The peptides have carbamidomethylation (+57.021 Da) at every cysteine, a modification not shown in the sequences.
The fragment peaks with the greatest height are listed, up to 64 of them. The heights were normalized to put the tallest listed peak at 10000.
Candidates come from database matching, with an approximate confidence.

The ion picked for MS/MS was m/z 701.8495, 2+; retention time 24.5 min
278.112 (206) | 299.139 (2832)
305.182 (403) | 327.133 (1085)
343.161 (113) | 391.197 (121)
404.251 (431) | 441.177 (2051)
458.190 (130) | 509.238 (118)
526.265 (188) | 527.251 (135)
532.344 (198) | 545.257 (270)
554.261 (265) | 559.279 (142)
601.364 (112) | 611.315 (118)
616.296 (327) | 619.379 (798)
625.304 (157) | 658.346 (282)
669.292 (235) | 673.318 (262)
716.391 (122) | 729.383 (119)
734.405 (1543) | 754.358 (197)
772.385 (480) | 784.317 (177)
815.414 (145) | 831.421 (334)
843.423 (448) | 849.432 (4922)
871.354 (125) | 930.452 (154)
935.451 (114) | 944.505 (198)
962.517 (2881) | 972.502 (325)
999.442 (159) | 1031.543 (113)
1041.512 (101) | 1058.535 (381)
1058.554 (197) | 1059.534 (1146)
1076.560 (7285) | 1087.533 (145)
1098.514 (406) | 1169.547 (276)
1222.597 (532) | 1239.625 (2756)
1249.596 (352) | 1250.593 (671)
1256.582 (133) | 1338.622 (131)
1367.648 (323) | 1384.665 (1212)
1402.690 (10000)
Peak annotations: 305.182 [y3 +ASK], 404.251 [y4 +V], 532.344 [y5 +K], 619.379 [y6 +S], 734.405 [y7 +D], 849.432 [y8 +D], 962.517 [y9 +L], 1076.560 [y10 +N], 1239.625 [y11 +Y], 327.133 [b2 +YY], 441.177 [b3 +N], 554.261 [b4 +L], 669.292 [b5 +D], 784.317 [b6 +D], 871.354 [b7 +S], 999.442 [b8 +K], 1098.514 [b9 +V], 1169.547 [b10 +A], 1256.582 [b11 +S], 601.364 [y6-H2O], 716.391 [y7-H2O], 831.421 [y8-H2O], 944.505 [y9-H2O], 1058.554 [y10-H2O], 1059.534 [y10-NH3], 1222.597 [y11-NH3], 611.315 [y11-H2O²⁺], 299.139 [a2], 526.265 [a4], 1402.690 [precursor], 278.112 [int(YN)], 343.161 [int(NLD)], 391.197 [int(YNL)], 458.190 [int(NLDD)]
Suggested sequence: YYNLDDSKVASK
How sure: 99%
Mods: none; Explained intensity: 86%; Backbone bonds with an ion: 11 of 11; Precursor neutral mass: 1401.684 Da

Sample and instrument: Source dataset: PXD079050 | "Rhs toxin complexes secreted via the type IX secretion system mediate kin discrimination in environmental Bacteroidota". Organism of origin: Chryseobacterium nematophagum. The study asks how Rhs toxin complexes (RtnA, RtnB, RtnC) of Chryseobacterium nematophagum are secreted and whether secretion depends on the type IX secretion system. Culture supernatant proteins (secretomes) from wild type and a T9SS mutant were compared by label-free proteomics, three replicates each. Sample details: material: culture supernatant (secreted proteins); time: overnight culture; extract: TCA precipitation. Digestion was done with trypsin. Instrument used: timsTOF HT.